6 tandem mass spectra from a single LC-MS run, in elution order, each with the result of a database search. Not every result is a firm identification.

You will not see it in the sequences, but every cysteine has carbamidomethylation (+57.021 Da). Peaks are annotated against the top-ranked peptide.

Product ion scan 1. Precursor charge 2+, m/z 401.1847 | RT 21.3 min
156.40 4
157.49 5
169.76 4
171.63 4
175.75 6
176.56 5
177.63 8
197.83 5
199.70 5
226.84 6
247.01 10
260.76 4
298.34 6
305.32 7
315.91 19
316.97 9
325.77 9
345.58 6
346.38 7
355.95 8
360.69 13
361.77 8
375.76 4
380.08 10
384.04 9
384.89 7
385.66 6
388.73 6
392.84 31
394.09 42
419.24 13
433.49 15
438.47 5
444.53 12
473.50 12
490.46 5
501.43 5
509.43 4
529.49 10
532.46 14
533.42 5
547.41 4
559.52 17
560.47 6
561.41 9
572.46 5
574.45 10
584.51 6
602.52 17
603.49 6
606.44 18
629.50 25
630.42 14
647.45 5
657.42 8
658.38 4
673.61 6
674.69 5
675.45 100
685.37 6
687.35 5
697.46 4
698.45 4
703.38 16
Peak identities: -
Ranked matches: none found

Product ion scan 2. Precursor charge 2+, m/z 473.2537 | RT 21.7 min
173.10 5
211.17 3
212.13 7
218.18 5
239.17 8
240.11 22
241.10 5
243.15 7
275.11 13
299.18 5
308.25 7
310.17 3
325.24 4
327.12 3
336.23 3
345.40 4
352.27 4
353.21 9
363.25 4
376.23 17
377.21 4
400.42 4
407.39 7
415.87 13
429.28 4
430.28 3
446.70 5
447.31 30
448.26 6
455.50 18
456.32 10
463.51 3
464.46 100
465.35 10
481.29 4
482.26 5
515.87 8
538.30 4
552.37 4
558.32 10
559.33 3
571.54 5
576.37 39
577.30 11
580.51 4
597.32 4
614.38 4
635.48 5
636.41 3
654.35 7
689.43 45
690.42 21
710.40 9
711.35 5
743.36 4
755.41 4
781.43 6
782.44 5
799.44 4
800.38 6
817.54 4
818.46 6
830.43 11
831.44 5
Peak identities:
218.18	y2+ +AK
275.11	y3+ +G
376.23	y4+ +T
447.31	y5+ +A
576.37	y6+ +E
689.43	y7+ +L
817.54	y8+ +Q
429.28	y5-H2O+
558.32	y6-H2O+
239.17	b2-H2O+
240.11	b2-NH3+
352.27	b3-H2O+
353.21	b3-NH3+
481.29	b4-H2O+
482.26	b4-NH3+
552.37	b5-H2O+
654.35	b6-NH3+
710.40	b7-H2O+
781.43	b8-H2O+
464.46	precursor-H2O++
377.21	y4+ isotope
448.26	y5+ isotope
577.30	y6+ isotope
690.42	y7+ isotope
Ranked matches: {"QQLEATGAK": "99%"}
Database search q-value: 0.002

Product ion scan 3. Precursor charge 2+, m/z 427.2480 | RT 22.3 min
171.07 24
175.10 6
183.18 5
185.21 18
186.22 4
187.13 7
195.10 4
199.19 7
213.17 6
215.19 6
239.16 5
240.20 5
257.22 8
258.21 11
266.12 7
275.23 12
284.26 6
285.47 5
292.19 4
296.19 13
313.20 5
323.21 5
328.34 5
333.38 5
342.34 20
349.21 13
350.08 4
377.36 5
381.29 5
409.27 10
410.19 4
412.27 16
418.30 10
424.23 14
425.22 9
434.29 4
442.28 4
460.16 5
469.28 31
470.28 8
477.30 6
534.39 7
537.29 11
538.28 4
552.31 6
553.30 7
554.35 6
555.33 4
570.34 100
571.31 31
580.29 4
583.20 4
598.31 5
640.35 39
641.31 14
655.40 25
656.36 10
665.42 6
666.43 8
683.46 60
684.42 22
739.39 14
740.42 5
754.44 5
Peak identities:
275.23	y2+ +QK
412.27	y3+ +H
469.28	y4+ +G
570.34	y5+ +T
683.46	y6+ +I
342.34	y6++
171.07	b2+ +GL
284.26	b3+ +I
442.28	b5+ +TG
257.22	y2-H2O+
258.21	y2-NH3+
552.31	y5-H2O+
553.30	y5-NH3+
665.42	y6-H2O+
666.43	y6-NH3+
424.23	b5-H2O+
418.30	precursor-H2O++
470.28	y4+ isotope
571.31	y5+ isotope
684.42	y6+ isotope
Ranked matches: {"GLITGHQK": "85%"}
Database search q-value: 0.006

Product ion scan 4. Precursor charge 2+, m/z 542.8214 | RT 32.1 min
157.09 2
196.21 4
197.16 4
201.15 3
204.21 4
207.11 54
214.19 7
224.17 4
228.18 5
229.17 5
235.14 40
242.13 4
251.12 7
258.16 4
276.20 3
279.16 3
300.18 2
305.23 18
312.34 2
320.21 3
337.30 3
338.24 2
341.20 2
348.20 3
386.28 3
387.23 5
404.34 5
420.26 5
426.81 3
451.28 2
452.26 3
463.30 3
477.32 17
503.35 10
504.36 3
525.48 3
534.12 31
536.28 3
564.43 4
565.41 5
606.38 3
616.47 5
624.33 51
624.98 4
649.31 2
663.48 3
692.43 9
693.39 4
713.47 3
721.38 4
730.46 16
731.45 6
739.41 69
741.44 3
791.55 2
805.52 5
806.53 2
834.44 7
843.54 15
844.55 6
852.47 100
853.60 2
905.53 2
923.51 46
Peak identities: -
Ranked matches: none found

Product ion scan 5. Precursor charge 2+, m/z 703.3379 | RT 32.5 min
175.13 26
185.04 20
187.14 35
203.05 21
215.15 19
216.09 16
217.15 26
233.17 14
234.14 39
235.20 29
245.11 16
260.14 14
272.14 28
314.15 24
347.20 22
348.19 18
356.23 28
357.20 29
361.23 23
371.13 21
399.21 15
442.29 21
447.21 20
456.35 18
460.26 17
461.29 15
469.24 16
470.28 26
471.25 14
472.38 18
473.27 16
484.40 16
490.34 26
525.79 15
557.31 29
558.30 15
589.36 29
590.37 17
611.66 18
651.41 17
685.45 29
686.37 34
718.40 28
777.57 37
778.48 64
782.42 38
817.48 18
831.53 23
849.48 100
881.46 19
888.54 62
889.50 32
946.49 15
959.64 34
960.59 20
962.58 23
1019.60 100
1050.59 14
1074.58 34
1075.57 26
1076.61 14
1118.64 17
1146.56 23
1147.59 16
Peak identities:
260.14	y2+ +IK
361.23	y3+ +T
490.34	y4+ +E
589.36	y5+ +V
831.53	y7+ +EL
888.54	y8+ +G
959.64	y9+ +A
1074.58	y10+ +D
203.05	b2+ +DS
447.21	b4+ +ED
817.48	b8+
1146.56	b11+ +VET
685.45	y6-NH3+
185.04	b2-H2O+
314.15	b3-H2O+
557.31	b6-H2O+
175.13	a2+
889.50	y8+ isotope
960.59	y9+ isotope
1075.57	y10+ isotope
1147.59	b11+ isotope
Ranked matches: {"DSEDAGELVETIK": "99%"}
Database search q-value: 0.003

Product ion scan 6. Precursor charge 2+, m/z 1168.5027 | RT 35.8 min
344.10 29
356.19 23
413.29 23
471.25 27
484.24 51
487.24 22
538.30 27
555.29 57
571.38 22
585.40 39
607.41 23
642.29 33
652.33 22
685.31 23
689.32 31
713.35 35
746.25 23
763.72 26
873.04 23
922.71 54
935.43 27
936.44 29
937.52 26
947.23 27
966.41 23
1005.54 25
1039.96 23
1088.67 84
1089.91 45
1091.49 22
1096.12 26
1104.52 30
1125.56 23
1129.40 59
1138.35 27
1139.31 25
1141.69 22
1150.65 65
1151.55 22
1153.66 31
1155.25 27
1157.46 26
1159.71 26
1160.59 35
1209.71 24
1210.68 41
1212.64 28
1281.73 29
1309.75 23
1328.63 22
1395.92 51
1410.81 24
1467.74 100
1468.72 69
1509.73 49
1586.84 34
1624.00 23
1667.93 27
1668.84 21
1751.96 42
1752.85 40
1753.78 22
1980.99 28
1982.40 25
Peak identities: -
Ranked matches: unknown

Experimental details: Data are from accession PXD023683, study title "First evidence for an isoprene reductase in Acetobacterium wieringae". The sample: organism: enrichment culture (Acetobacterium wieringae and Comamonas sp.); material: cells; medium: H2/bicarbonate minimal medium; treatment: isoprene; time: 10 days. The enzyme used for digestion was trypsin. Spectra were recorded on Orbitrap Fusion Lumos using HCD fragmentation. Fragments were measured at unit resolution, so match them within 0.5 m/z.